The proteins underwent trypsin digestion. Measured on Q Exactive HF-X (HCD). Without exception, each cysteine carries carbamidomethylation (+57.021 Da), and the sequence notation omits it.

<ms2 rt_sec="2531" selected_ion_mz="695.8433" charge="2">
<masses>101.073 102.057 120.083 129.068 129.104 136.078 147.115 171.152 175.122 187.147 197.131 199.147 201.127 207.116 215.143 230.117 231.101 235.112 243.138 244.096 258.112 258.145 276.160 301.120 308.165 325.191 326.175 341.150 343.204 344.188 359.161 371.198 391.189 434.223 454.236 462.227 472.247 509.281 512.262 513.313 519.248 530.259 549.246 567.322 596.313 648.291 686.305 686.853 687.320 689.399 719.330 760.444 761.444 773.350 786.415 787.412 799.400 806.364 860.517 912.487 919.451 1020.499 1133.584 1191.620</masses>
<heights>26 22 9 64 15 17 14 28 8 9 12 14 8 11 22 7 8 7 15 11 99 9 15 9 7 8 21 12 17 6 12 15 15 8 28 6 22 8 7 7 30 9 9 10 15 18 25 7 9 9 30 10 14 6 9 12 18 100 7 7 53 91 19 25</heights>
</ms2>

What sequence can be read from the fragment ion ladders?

The neutral mass calculated from the precursor m/z 695.8433 and charge 2+ is 1389.672 Da.

From the C-terminus, the y series, with water plus one proton (19.018) as its origin:
y1 147.115: +128.097 = K
y2 276.160: +129.045 = E
y3 391.189: +115.029 = D
y4 462.227: +71.038 = A
y5 519.248: +57.021 = G
y6 648.291: +129.043 = E
y7 719.330: +71.039 = A
y8 806.364: +87.034 = S
y9 919.451: +113.087 = L/I
y10 1020.499: +101.048 = T
y11 1133.584: +113.085 = L/I
From the final y ion to the whole peptide (MH+): 257.10 = possibly C(+57.02) + P, or E + Q

b series, reading in from the N-terminus, initial value a proton (1.007):
b(n) 129.068: +128.061 = possibly Q, or A + G
b(n) 258.112: +129.044 = E
b(n) 371.198: +113.086 = L/I
b(n) 472.247: +101.049 = T

Reading, N- to C-terminus: <128.061>ELTLSAEGADEK (unresolved stretches are given as masses). L is written for L/I.

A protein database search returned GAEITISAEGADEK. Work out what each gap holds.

The gap of 128.061 is GA, calculated 128.059.
Its calculated mass is 1389.662 Da, and the precursor gives 1389.672.

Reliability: strong, 90%
Peak identities: 147.12 y1, 276.16 y2, 391.19 y3, 462.23 y4, 519.25 y5, 648.29 y6, 719.33 y7, 806.36 y8, 919.45 y9, 1020.50 y10, 1133.58 y11, 129.07 b2, 258.11 b3, 371.20 b4, 472.25 b5, 129.10 y1-H2O, 258.15 y2-H2O, 454.24 b5-H2O, 567.32 b6-H2O, 101.07 a2, 230.12 a3, 343.20 a4, 187.15 int(IT-CO), 197.13 int(IT-H2O), 201.13 int(IS), 215.14 int(IT), 243.14 int(EI), 244.10 int(GAD), 326.18 int(EIT-H2O), 344.19 int(EIT), 102.06 immonium E